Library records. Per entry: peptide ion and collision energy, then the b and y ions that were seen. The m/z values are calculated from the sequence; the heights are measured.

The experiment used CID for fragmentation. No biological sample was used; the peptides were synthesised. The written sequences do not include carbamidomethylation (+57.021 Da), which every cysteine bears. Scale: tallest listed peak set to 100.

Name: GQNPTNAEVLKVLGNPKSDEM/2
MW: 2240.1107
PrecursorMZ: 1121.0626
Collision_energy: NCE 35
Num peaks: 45
394.128 1 y3
397.183 2 b4
481.160 3 y4
498.231 2 b5
545.266 1 y10++
609.255 9 y5
609.313 9 y11++
612.274 6 b6
626.338 1 b12++
683.311 4 b7
706.308 89 y6
711.391 2 b14++
715.390 1 y13++
768.412 1 b15++
812.353 7 b8
815.429 1 y15++
820.351 11 y7
872.451 3 y16++
877.372 52 y8
880.986 6 b17++
911.422 11 b9
922.975 3 y17++
924.502 17 b18++
971.501 100 y18++
982.016 81 b19++
990.456 54 y9
1024.506 14 b10
1028.523 46 y19++
1046.537 41 b20++
1089.525 42 y10
1152.601 6 b11
1217.620 34 y11
1251.669 33 b12
1330.703 29 y12
1364.753 48 b13
1421.775 10 b14
1429.772 21 y13
1535.818 54 b15
1558.815 14 y14
1629.852 12 y15
1632.870 2 b16
1743.895 5 y16
1760.965 1 b17
1844.942 2 y17
1941.995 4 y18

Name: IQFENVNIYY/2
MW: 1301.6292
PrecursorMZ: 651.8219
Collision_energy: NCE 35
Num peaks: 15
242.150 5 b2
345.145 71 y2
389.218 3 b3
458.229 7 y3
518.261 13 b4
572.271 88 y4
632.304 11 b5
671.340 6 y5
731.372 84 b6
785.383 5 y6
845.415 8 b7
914.425 4 y7
958.499 100 b8
1061.494 2 y8
1121.563 35 b9

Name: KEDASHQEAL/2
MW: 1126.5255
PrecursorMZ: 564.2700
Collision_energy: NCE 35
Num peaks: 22
203.139 2 y2
258.145 3 b2
266.124 1 b5++
332.182 1 y3
334.654 1 b6++
373.172 5 b3
378.188 1 y7++
398.683 7 b7++
444.209 3 b4
460.240 5 y4
463.204 42 b8++
498.723 100 b9++
531.241 3 b5
597.299 4 y5
668.300 16 b6
684.331 3 y6
755.368 5 y7
796.358 8 b7
870.395 6 y8
925.401 4 b8
996.438 1 b9
999.438 8 y9

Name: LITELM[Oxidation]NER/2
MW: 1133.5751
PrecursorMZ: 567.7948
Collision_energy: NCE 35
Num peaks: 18
175.119 9 y1
227.175 18 b2
283.124 1 y4++
304.162 6 y2
328.223 8 b3
339.666 2 y5++
404.187 1 y6++
418.204 8 y3
454.711 46 y7++
457.266 10 b4
511.253 25 y8++
678.324 21 y5
717.385 8 b6
807.367 16 y6
831.428 3 b7
908.414 100 y7
960.471 13 b8
1021.498 1 y8

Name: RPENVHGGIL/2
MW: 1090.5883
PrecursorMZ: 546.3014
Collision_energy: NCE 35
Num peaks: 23
245.186 1 y2
254.161 3 b2
298.182 1 y6++
302.207 1 y3
355.203 1 y7++
359.229 2 y4
367.191 15 b6++
383.204 2 b3
395.701 17 b7++
419.725 1 y8++
424.212 93 b8++
480.754 100 b9++
496.288 7 y5
497.247 4 b4
595.356 1 y6
596.315 13 b5
709.399 2 y7
733.374 24 b6
790.395 2 b7
838.442 1 y8
847.417 4 b8
935.495 1 y9
960.501 1 b9

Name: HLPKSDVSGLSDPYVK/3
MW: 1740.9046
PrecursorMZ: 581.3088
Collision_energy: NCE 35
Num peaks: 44
205.126 1 y3++
238.653 1 b4++
246.181 3 y2
251.150 35 b2
282.169 1 b5++
311.166 2 y5++
339.682 4 b6++
348.203 1 b3
389.216 10 b7++
409.245 4 y3
411.224 2 y7++
432.732 3 b8++
439.735 6 y8++
461.243 5 b9++
476.298 7 b4
483.251 3 y9++
506.297 100 y4
517.785 20 b10++
532.785 12 y10++
561.301 15 b11++
563.330 36 b5
590.298 1 y11++
618.815 68 b12++
621.324 8 y5
667.341 4 b13++
678.357 6 b6
697.862 4 y13++
708.356 29 y6
746.388 96 y14++
748.873 11 b14++
777.425 10 b7
798.407 18 b15++
802.930 16 y15++
821.440 14 y7
864.457 3 b8
878.462 17 y8
921.479 2 b9
965.494 16 y9
1034.563 1 b10
1064.562 4 y10
1121.595 1 b11
1179.589 1 y11
1236.622 1 b12
1266.621 2 y12

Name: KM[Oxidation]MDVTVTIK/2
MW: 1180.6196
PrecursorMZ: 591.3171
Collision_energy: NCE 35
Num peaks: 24
260.197 8 y2
276.138 7 b2
281.184 1 y5++
311.140 1 b5++
361.245 22 y3
388.232 1 y7++
407.178 3 b3
411.198 1 b7++
453.752 1 y8++
460.313 7 y4
461.722 7 b8++
518.264 4 b9++
522.205 20 b4
527.270 31 y9++
561.361 19 y5
621.273 11 b5
660.429 39 y6
722.321 8 b6
775.456 27 y7
821.390 16 b7
906.496 70 y8
922.437 18 b8
1035.521 23 b9
1053.532 100 y9

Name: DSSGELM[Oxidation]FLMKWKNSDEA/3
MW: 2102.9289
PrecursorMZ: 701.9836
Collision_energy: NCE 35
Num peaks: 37
203.066 2 b2
219.098 3 y2
290.098 3 b3
332.151 2 y6++
334.124 3 y3
347.120 2 b4
421.157 2 y4
425.190 4 y7++
476.162 7 b5
489.238 9 y8++
535.199 7 y5
589.246 17 b6
611.300 14 y10++
663.294 36 y6
721.328 16 b12++
736.282 12 b7
758.352 21 y12++
785.376 10 b13++
814.894 22 y13++
842.397 12 b14++
849.374 14 y7
883.350 6 b8
907.926 34 y15++
943.427 63 b16++
951.442 92 y16++
977.469 3 y8
994.958 2 y17++
996.434 10 b9
1007.948 100 b17++
1108.509 1 y9
1127.475 3 b10
1221.593 1 y10
1255.570 2 b11
1368.662 1 y11
1441.649 1 b12
1683.787 1 b14
1770.819 1 b15

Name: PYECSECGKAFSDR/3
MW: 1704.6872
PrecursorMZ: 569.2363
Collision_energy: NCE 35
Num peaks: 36
175.119 4 y1
189.093 1 y3++
261.123 10 b2
290.146 1 y2
298.145 1 y5++
362.193 1 y6++
377.178 5 y3
390.166 6 b3
470.719 12 y8++
524.246 11 y4
535.240 2 y9++
550.197 4 b4
556.213 1 b9++
578.756 5 y10++
591.731 3 b10++
595.283 16 y5
637.229 1 b5
658.772 22 y11++
665.266 1 b11++
708.782 1 b12++
723.293 100 y12++
723.378 100 y6
766.271 17 b6
766.295 17 b13++
780.400 3 y7
804.825 63 y13++
926.302 2 b7
940.431 2 y8
983.323 1 b8
1069.473 1 y9
1111.418 1 b9
1156.505 1 y10
1182.455 1 b10
1316.536 1 y11
1416.556 1 b12
1445.578 1 y12

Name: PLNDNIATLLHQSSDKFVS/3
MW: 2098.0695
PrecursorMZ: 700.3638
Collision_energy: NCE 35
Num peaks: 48
205.118 1 y2
211.144 2 b2
298.158 1 y5++
325.187 3 b3
341.674 1 y6++
352.187 1 y3
385.190 1 y7++
440.214 8 b4
449.219 1 y8++
480.282 2 y4
517.749 4 y9++
554.257 2 b5
574.291 2 y10++
595.309 2 y5
601.830 7 b11++
630.833 2 y11++
665.859 100 b12++
667.341 7 b6
681.357 8 y12++
682.341 4 y6
709.375 3 b13++
716.875 6 y13++
738.378 2 b7
752.891 3 b14++
769.373 8 y7
773.417 5 y14++
810.405 18 b15++
830.439 8 y15++
839.426 2 b8
874.452 14 b16++
887.952 11 y16++
897.431 4 y8
944.974 40 y17++
947.987 25 b17++
952.510 2 b9
997.521 8 b18++
1001.516 16 y18++
1034.490 5 y9
1065.594 4 b10
1147.574 1 y10
1202.653 1 b11
1260.658 1 y11
1330.711 1 b12
1361.706 1 y12
1417.743 1 b13
1432.743 1 y13
1504.775 1 b14
1619.802 1 b15